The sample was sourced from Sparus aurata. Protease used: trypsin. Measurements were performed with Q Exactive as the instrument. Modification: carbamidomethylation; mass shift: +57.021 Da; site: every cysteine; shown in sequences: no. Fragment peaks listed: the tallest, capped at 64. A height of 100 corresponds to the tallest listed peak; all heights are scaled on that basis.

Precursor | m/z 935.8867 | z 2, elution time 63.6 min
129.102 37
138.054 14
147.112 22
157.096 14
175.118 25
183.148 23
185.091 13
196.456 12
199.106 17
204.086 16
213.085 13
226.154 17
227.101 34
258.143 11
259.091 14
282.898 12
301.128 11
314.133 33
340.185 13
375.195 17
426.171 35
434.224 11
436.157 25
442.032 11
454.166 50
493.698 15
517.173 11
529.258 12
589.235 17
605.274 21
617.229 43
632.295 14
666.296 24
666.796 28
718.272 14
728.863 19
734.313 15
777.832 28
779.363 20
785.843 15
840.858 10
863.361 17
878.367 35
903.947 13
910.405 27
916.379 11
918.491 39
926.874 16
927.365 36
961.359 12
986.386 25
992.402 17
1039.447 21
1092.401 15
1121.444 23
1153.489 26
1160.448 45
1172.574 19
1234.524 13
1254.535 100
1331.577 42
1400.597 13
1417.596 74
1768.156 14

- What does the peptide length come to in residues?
  16 residues long.

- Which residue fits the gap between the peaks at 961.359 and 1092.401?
  Between the peaks lies a gap of 131.042, matching methionine (M), for which the residue mass is 131.040.

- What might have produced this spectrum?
  N[Deamidated]GGSHYTNEMFQEAER
Match probability: 99%

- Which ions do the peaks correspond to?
  y(1)+ = 175.118; int. HY = 301.128; y(3)+ = 375.195; a(5)+ = 426.171; b(5)-H2O+ = 436.157; b(5)+ = 454.166; a(6)+ = 589.235; b(6)+ = 617.229; y(5)+ = 632.295; b(7)+ = 718.272; y(12)++ = 777.832; y(6)+ = 779.363; y(14)-H2O++ = 840.858; y(15)++ = 878.367; y(7)+ = 910.405; prec-H2O++ = 926.874; prec-NH3++ = 927.365; b(9)+ = 961.359; y(8)+ = 1039.447; b(10)+ = 1092.401; y(9)+ = 1153.489; y(10)+ = 1254.535; y(11)+ = 1417.596

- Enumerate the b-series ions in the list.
  b5, b6, b7, b9 and b10.

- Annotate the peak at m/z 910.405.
  Assignment for m/z 910.405: y(7)+, i.e. the last 7 residues (MFQEAER), charge 1+.

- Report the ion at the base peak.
  You are looking at y(10)+ at m/z 1254.535, which corresponds to the last 10 residues (TNEMFQEAER), charge 1+.